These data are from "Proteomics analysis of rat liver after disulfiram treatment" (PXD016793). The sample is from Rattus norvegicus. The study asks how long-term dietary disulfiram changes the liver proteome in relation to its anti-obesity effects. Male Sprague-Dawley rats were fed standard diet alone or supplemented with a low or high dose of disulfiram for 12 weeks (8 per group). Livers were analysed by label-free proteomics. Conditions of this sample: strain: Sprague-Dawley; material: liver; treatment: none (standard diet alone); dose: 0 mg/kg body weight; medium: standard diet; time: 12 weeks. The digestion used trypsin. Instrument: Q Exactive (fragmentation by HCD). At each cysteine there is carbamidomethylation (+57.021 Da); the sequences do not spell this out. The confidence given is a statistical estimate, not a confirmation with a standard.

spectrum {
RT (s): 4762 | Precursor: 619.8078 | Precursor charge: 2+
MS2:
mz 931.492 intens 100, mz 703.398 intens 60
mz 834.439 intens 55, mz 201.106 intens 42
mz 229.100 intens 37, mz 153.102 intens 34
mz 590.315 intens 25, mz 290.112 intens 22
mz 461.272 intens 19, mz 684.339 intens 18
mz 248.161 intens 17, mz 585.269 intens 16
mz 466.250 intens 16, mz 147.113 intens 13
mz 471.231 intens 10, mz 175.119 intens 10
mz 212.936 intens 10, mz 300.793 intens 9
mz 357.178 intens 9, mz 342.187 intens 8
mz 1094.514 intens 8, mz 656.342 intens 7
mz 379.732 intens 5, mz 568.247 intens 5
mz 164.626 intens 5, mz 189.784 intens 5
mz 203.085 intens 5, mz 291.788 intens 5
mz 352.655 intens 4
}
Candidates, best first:
- GSYPMIENVTK [0.99]
Mods: none | Chemical formula: C54H87N13O18S | Calculated monoisotopic mass: 1237.6013 Da | Intensity explained: 79% | Bonds covered: 7 of 10 | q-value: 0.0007 | Precursor neutral mass: 1237.601 Da
Marked peaks:
y1: 147.113
internal-PM-CO: 201.106
internal-PM: 229.100
y2: 248.161
b3-H2O: 290.112
internal-PMI: 342.187
internal-IEN: 357.178
y4: 461.272
y8(2+): 466.250
internal-PMIEN: 585.269
y5: 590.315
internal-PMIENV: 684.339
y6: 703.398
y7: 834.439
y8: 931.492